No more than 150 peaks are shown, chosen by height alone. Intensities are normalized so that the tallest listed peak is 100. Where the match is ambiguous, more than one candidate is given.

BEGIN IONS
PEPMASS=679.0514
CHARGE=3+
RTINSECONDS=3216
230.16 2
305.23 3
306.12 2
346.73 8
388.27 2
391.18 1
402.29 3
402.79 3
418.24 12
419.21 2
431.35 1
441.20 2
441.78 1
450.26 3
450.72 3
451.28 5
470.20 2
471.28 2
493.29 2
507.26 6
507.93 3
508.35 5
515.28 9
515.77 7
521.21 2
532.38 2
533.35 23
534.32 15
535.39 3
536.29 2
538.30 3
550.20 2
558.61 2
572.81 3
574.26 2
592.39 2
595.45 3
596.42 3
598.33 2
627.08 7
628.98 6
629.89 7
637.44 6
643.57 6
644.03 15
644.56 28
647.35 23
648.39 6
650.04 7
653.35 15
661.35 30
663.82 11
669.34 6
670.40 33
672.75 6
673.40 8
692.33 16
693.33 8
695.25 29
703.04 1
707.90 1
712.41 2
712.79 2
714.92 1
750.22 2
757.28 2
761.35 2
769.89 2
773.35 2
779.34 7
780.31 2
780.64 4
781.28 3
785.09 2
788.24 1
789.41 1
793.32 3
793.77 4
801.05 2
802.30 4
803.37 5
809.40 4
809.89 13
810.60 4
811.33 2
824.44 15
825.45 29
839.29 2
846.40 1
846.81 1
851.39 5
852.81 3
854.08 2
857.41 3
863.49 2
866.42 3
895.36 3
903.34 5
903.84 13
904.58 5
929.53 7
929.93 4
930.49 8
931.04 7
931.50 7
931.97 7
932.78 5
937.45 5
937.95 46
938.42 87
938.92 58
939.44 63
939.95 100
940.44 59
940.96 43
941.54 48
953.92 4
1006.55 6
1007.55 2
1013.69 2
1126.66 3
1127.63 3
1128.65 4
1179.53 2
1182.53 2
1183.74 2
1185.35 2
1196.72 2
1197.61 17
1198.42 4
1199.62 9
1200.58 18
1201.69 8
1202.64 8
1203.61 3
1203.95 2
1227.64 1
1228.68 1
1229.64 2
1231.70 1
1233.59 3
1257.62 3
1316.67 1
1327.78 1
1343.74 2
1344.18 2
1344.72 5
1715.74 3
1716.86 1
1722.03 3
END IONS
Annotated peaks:
* 451.28 = y1
* 538.30 = y2
* 595.45 = y3
* 692.33 = y4
* 779.34 = y5
* 1006.55 = y7
* 695.25 = y10²⁺
* 809.89 = y13²⁺
* 418.24 = b1
* 532.38 = b3
* 647.35 = b4
* 803.37 = b5
* 628.98 = b9²⁺
* 663.82 = b10-NH3²⁺ or b10-H2O²⁺
* 419.21 = b1 13C
* 648.39 = b4 13C
* 693.33 = y4 13C
* 780.31 = y5 13C
* 1007.55 = y7 13C
Candidates, best first:
#1 [TMTpro]-LGGDRPENLSPGSK[TMTpro], 0.90
Calculated mass: 2034.1355 Da
Mass error: -1.5 ppm
Protein match: Cell envelope-associated transcriptional attenuator LytR-CpsA-Psr (KY5_7627, A0A291QMJ4)
Taxon: Streptomyces formicae
Observed mass: 2034.132 Da
Order not fixed by the main ion series: P6-E7, N8-L9

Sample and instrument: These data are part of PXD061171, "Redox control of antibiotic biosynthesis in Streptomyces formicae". Sample origin: Streptomyces formicae. The sample: material: whole-cell biomass; medium: SFM agar; time: 5 days growth. The protein sample was treated with trypsin for digestion. Spectra were acquired by CID fragmentation; the instrument was Orbitrap Eclipse. Low-resolution MS/MS; allow 0.5 m/z on fragment masses.